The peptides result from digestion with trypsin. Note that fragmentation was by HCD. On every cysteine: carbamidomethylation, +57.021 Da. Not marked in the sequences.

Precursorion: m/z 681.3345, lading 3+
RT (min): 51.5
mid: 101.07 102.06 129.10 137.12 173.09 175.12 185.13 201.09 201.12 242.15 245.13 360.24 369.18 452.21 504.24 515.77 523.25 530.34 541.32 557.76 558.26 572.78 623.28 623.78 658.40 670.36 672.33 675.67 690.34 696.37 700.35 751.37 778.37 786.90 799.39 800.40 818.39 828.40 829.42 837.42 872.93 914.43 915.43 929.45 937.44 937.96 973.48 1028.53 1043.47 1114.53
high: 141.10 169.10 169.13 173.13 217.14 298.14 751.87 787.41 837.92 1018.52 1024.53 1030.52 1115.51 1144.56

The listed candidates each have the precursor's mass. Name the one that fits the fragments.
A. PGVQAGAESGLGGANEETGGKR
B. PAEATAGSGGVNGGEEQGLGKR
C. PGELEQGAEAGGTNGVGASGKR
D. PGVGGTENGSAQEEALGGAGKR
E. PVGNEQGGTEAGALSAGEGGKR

The peptide is PAEATAGSGGVNGGEEQGLGKR (B).

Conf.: 99%
Peaks accounted for: b2 169.10, a2 141.10, y10 1030.52, b3 298.14, y11 1144.56, y18(2+) M+1 837.92, y16(2+) M+1 751.87, Imm-Q 101.07, y17(2+) 786.90, b4 369.18, y5 530.34, y18(2+) 837.42, y11(2+) 572.78, y16(2+) 751.37, y1 175.12, b5-18 452.21, y3 360.24, y19(2+) 872.93, y6 658.40, y20(2+) 937.44, Imm-E 102.06, b6-18 523.25, y18-18(2+) 828.40, y10(2+) 515.77, precursor-17(3+) 675.67, y17-17(2+) 778.37